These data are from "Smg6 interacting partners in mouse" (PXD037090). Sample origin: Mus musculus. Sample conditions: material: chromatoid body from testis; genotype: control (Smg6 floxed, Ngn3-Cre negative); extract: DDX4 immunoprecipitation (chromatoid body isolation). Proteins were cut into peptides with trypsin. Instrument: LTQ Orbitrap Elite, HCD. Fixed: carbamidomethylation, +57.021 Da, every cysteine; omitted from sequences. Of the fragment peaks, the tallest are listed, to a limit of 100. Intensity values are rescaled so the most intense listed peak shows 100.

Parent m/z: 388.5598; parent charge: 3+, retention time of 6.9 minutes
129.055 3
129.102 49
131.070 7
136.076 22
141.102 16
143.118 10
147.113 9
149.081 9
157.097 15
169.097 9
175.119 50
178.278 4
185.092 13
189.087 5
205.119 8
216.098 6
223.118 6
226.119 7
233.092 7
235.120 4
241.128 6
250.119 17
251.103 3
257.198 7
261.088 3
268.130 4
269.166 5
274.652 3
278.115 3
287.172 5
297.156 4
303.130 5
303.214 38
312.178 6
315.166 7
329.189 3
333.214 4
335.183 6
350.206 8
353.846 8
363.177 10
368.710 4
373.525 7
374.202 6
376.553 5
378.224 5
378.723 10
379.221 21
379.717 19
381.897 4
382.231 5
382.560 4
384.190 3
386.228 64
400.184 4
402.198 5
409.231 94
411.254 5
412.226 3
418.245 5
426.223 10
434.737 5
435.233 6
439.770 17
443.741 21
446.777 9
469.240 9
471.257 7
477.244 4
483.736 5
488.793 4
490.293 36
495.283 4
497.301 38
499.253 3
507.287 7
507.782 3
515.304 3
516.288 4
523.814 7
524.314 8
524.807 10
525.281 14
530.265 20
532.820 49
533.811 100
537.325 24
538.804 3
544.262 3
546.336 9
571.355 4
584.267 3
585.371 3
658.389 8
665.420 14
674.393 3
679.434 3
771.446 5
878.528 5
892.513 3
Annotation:
y1: 175.119
y2: 312.178
y3: 409.231
y3²⁺: 205.119
y4: 537.325
y4²⁺: 269.166
y5: 665.420
y5²⁺: 333.214
y8: 878.528
y8²⁺: 439.770
y9²⁺: 490.293
y10²⁺: 533.811
b2: 185.092
b5: 400.184
b6: 499.253
b8²⁺: 378.224
b10²⁺: 495.283
y10-H2O²⁺: 524.807
b3-H2O: 268.130
a2: 157.097
a6: 471.257
precursor-H2O³⁺: 382.560
int TGG: 216.098
int STGG: 303.130
int TGGV: 315.166
Plausible peptides:
1. PSTGGVKKPHR [0.99]
PTMs: none
Chemical formula: C50H86N18O14
Error: +0.4 ppm
Explained intensity: 38%
Backbone bonds with an ion: 9 of 10
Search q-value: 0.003
Precursor neutral mass: 1162.658 Da